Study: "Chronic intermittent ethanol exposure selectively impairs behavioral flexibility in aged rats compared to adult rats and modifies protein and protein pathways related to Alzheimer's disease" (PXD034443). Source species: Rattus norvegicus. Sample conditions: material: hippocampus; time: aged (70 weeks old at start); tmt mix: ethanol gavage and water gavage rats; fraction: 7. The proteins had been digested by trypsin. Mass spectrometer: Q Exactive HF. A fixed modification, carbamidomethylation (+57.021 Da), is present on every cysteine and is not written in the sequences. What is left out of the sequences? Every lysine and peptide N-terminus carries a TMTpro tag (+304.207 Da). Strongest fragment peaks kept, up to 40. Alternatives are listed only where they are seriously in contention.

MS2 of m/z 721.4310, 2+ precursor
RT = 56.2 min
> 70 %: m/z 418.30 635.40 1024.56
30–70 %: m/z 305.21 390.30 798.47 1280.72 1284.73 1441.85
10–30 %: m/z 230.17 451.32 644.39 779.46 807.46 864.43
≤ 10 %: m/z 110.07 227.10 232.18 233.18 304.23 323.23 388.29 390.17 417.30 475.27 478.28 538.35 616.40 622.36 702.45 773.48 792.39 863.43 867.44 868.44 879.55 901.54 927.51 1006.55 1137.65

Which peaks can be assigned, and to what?
y1+ +K	451.32
y2+ +S	538.35
y3+ +P	635.40
y4+ +Y	798.47
y5+ +E	927.51
y6+ +P	1024.56
b1+ +L	418.30
b3+ +PE	644.39
b4+ +Y	807.46
y6-H2O+	1006.55
a1+	390.30
a3+	616.40
a4+	779.46
precursor+	1441.85
internal PE	227.10
internal PEY	390.17
whole tag	305.21

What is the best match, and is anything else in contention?
1. LPEYPSK (99%)